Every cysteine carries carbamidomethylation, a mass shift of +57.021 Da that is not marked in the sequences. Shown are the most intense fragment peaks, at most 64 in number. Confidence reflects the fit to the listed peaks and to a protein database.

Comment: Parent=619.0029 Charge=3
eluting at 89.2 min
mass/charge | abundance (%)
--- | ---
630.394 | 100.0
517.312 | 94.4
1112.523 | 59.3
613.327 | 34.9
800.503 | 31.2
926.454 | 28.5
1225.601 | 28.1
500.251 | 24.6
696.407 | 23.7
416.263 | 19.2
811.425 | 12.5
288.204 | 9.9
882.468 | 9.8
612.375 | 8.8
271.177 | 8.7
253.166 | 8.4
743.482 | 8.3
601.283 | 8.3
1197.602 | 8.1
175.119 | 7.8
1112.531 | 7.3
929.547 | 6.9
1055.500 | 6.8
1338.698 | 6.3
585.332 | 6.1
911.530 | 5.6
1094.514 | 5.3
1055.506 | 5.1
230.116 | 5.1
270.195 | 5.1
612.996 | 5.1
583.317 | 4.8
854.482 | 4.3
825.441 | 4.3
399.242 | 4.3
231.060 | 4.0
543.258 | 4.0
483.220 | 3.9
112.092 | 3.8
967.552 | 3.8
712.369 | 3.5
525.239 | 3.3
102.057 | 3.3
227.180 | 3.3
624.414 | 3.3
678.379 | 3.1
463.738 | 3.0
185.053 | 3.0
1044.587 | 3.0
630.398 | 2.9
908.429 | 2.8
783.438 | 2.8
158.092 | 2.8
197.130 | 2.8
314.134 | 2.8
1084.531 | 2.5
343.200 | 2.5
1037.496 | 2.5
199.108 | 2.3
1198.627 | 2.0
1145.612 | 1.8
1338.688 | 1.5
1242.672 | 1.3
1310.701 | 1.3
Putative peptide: DDLRLPTDEGLLTQIR
Match probability: 0.99
Elemental formula: C79H135N23O28
Precursor error: +1.2 ppm
Intensity explained: 80%
Bonds covered: 13 of 15
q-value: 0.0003
Observed mass: 1853.987 Da
Residues the ladder does not order: L3-R4
Ion assignments:
m/z 158.092: y1-NH3
m/z 175.119: y1
m/z 199.108: int. PT
m/z 231.060: b2
m/z 270.195: y2-H2O
m/z 271.177: y2-NH3
m/z 288.204: y2
m/z 314.134: int. PTD
m/z 343.200: int. LTQ
m/z 399.242: y3-NH3
m/z 416.263: y3
m/z 463.738: b8++
m/z 483.220: b4-NH3
m/z 500.251: b4
m/z 517.312: y4
m/z 585.332: a5
m/z 612.375: y5-H2O
m/z 612.996: parent-H2O+++
m/z 613.327: b5
m/z 630.394: y5
m/z 678.379: y12++
m/z 743.482: y6
m/z 783.438: a7
m/z 800.503: y7
m/z 811.425: b7
m/z 911.530: y8-H2O
m/z 926.454: b8
m/z 929.547: y8
m/z 1037.496: b9-H2O
m/z 1044.587: y9
m/z 1055.500: b9
m/z 1084.531: a10
m/z 1094.514: b10-H2O
m/z 1112.523: b10
m/z 1145.612: y10
m/z 1225.601: b11
m/z 1242.672: y11
m/z 1310.701: a12
m/z 1338.688: b12

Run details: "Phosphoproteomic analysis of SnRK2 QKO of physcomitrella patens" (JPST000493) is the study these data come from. The sample: organism: Physcomitrella patens. The protease used was trypsin. Instrument: TripleTOF 5600.